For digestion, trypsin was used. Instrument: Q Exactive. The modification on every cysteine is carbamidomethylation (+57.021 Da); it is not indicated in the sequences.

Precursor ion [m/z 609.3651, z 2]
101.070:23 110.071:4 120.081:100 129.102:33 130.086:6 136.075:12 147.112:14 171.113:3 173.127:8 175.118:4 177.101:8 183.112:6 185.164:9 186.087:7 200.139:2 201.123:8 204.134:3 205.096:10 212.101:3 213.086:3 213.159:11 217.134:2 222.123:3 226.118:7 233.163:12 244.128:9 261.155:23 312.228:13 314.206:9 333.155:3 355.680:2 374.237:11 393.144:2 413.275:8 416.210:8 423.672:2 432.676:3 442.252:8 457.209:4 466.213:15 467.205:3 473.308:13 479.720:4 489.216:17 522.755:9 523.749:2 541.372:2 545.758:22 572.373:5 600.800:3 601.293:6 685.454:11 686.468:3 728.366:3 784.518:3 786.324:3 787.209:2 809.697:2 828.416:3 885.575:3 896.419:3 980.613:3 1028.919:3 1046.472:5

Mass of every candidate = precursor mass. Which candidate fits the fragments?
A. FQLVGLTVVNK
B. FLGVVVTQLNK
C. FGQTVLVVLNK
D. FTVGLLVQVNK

C: FGQTVLVVLNK. Compare the matched b and y ions: 2 for A, 3 for B, 10 for C and 2 for D.

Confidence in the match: 0.99
Interpreted peaks:
| m/z | ion |
|---|---|
| 101.070 | immonium Q |
| 120.081 | immonium F |
| 129.102 | y1-18 |
| 130.086 | y1-17 |
| 147.112 | y1 |
| 177.101 | a2 |
| 205.096 | b2 |
| 244.128 | y2-17 |
| 261.155 | y2 |
| 312.228 | int(VLV) |
| 314.206 | int(TVL) |
| 333.155 | b3 |
| 374.237 | y3 |
| 413.275 | int(TVLV) |
| 473.308 | y4 |
| 572.373 | y5 |
| 685.454 | y6 |
| 784.518 | y7 |
| 885.575 | y8 |